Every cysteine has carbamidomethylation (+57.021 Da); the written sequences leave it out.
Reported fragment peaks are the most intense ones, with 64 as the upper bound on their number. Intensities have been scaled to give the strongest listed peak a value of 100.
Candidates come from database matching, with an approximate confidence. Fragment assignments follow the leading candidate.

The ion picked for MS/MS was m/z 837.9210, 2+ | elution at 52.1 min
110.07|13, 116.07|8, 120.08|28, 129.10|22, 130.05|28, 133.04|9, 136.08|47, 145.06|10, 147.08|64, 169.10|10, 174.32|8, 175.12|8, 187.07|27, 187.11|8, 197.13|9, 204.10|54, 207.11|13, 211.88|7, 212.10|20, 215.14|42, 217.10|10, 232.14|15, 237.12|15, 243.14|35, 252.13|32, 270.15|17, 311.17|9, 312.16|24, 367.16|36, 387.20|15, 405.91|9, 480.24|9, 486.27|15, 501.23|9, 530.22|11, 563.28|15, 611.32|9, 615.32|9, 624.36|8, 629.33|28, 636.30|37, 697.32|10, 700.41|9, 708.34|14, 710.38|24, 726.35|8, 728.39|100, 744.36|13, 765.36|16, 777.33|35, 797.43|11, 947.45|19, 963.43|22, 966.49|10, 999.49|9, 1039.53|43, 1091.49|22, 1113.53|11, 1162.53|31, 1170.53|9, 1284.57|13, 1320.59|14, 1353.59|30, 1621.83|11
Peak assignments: y1-17 130.05 | immonium Y 136.08 | int(GS) 145.06 | y1 147.08 | int(PA) 169.10 | y2-17 187.07 | int(VP) 197.13 | y2 204.10 | a2 215.14 | b2 243.14 | int(PAT-18) 252.13 | int(PAT) 270.15 | int(PVD) 312.16 | y3 367.16 | int(GSNK) 387.20 | int(PVDPA) 480.24 | b5 501.23 | b6-18 611.32 | b6 629.33 | y6 636.30 | y14-17^2+ 708.34 | b7-18 710.38 | b7 728.39 | y9 947.45 | b10 1039.53
Top candidate: IEGSNKVPVDPATYGQ (0.99)
Modified residues: none
Calculated mass: 1673.8261 Da
Intensity explained: 58%
Bond coverage: 8 of 15
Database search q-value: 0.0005
Termini: one end was not made by the enzyme

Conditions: Material from Homo sapiens was analysed. Recorded for this sample: material: urine; method: Orbitrap Exploris 480, FAIMS 3 compensation voltages, 180 min gradient. Proteins were proteolysed with trypsin. The experiment used HCD for fragmentation.